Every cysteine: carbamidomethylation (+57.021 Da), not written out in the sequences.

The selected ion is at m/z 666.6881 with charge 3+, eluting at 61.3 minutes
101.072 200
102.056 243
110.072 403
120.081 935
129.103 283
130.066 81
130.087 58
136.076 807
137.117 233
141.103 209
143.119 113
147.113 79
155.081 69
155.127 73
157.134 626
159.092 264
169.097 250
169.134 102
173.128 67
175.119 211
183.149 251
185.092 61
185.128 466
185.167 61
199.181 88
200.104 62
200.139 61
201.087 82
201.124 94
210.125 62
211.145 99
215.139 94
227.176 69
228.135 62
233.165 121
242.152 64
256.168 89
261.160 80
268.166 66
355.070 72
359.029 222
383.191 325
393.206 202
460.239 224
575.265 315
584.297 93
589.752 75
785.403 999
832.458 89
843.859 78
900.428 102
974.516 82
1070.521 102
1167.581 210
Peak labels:
y4	460.24
y5	575.27
y7	785.40
y7 2+	393.21
y8	900.43
y11	1167.58
y11 2+	584.30
b2	185.13
b3	256.17
a2	157.13
int(PA-CO)	141.10
int(PA)	169.10
int(PL-CO)	183.15
int(AE)	201.09
int(PL)	211.15
int(PAV)	268.17
int(PAVD)	383.19
imm(E)	102.06
imm(Y)	136.08
Top candidate: AIAELGIYPAVDPLDSTSR(+10.01) (confidence 0.90)
Modifications: a heavy SILAC label on R19
Intensity explained: 54%
Bonds covered: 7 of 18
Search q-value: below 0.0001
Protein: ATP synthase F(1) complex subunit beta, mitochondrial (ATP5F1B, P06576)
Stretches of unproven order: A1-I2, E4-Y8, P9-V11, P13-L14, S16-R19

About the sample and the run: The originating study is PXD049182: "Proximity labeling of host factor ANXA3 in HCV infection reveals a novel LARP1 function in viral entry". Sample details: organism: Homo sapiens; hepatitis C virus; strain: Huh7.5; material: cell lysate streptavidin pull-down; extract: biotinylated proteins, streptavidin enrichment, in-gel trypsin digest. Enzymatic digestion was performed using trypsin. Spectra were acquired by HCD fragmentation; the instrument was Q Exactive.